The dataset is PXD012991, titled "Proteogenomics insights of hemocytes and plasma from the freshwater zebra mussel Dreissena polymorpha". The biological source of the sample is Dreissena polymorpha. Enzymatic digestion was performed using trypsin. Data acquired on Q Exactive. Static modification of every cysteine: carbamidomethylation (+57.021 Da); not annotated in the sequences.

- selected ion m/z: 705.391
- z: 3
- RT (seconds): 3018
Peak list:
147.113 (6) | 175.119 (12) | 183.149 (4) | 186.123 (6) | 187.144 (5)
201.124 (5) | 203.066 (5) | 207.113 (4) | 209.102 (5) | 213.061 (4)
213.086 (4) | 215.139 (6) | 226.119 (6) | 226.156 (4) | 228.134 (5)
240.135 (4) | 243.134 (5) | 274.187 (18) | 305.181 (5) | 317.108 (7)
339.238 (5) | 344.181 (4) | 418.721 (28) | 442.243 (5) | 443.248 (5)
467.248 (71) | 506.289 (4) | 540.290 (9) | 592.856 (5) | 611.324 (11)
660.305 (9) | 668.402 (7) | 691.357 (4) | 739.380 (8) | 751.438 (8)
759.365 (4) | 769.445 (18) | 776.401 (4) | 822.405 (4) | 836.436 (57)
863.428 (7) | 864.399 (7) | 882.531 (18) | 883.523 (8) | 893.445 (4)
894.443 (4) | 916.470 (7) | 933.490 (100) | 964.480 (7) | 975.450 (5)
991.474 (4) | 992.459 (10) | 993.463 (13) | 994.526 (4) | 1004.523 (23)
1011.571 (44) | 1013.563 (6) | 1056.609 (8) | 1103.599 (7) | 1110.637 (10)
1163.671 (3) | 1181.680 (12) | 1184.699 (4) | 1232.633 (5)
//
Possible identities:
1. KPLSIETIEVAPPQAHEVR, 99%
Formula: C94H156N26O29
Calculated monoisotopic mass: 2113.1532 Da
Share of listed intensity explained: 76%
Backbone bonds with an ion: 14 of 18
Order not fixed by the main ion series: K1-P2, S4-E6, H16-E17
Peak annotations:
- 175.119: y1
- 187.144: internal-TI-CO
- 201.124: internal-LS
- 209.102: internal-AH
- 215.139: internal-TI
- 226.119: internal-PQ
- 226.156: b2
- 243.134: internal-IE
- 274.187: y2
- 339.238: b3
- 344.181: internal-IET
- 418.721: y7²⁺
- 443.248: internal-LSIE
- 467.248: y8²⁺
- 506.289: b9²⁺
- 540.290: y4
- 611.324: y5
- 660.305: internal-PPQAHE
- 668.402: b6
- 739.380: y6
- 751.438: b7-H2O
- 769.445: b7
- 836.436: y7
- 882.531: b8
- 916.470: y8-NH3
- 933.490: y8
- 1004.523: y9
- 1011.571: b9
- 1103.599: y10
- 1110.637: b10
- 1163.671: b11-H2O
- 1181.680: b11
- 1232.633: y11
Further peaks fit a co-eluting peptide: VQDEAEKAYIAAMDTAKEK, charge 3, m/z 704.35; its peaks: y1 147.113, b2 228.134, y6 691.357, y7 822.405, y8 893.445, y9 964.480